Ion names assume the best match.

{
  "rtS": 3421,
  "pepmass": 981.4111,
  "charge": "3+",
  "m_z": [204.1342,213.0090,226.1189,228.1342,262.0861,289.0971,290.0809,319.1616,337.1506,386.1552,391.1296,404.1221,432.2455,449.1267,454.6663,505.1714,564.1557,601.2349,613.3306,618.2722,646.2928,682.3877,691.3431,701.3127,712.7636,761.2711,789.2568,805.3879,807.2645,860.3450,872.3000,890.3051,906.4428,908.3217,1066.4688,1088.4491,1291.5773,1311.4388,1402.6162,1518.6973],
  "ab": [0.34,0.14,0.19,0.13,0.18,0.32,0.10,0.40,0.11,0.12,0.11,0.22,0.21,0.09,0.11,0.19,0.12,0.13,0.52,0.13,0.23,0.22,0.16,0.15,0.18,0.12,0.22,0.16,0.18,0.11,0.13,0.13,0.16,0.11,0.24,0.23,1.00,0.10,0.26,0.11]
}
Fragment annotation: 204.1342: y2; 319.1616: y3; 432.2455: y4; 691.3431: y6; 805.3879: y7; 906.4428: y8; 1066.4688: y9; 1291.5773: y11; 646.2928: y11++; 1518.6973: y13; 289.0971: b2; 449.1267: b3; 564.1557: b4; 908.3217: b8; 1311.4388: b11; 1402.6162: y12-NH3; 701.3127: y12-H2O++; 890.3051: b8-H2O; 226.1189: internal QP; 228.1342: internal NI; 262.0861: internal TC[Carbamidomethyl]; 290.0809: internal C[Carbamidomethyl]E; 391.1296: internal TC[Carbamidomethyl]E; 404.1221: internal QC[Carbamidomethyl]D; 505.1714: internal TC[Carbamidomethyl]EN; 761.2711: internal PQC[Carbamidomethyl]TNC[Carbamidomethyl]
Match: C[Carbamidomethyl]QC[Carbamidomethyl]DGSVTC[Carbamidomethyl]ENIVQPQC[Carbamidomethyl]TNC[Carbamidomethyl]VIDGK
How sure: near certain
Close rivals: none in contention
Modifications: carbamidomethylation on C1, carbamidomethylation on C3, carbamidomethylation on C9, carbamidomethylation on C17 and carbamidomethylation on C20; Calculated monoisotopic mass: 2941.2133 Da; Bond coverage: 14 of 24; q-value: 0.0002; Precursor neutral mass: 2941.211 Da; Stretches of unproven order: C1-Q2, G5-T8, C9-N11, V13-Q14, P15-Q16, C20-V21, G24-K25

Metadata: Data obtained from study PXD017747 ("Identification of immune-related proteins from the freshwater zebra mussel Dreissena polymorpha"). The sample under study is from Dreissena polymorpha. Digest: trypsin. Acquisition was done on Q Exactive HF.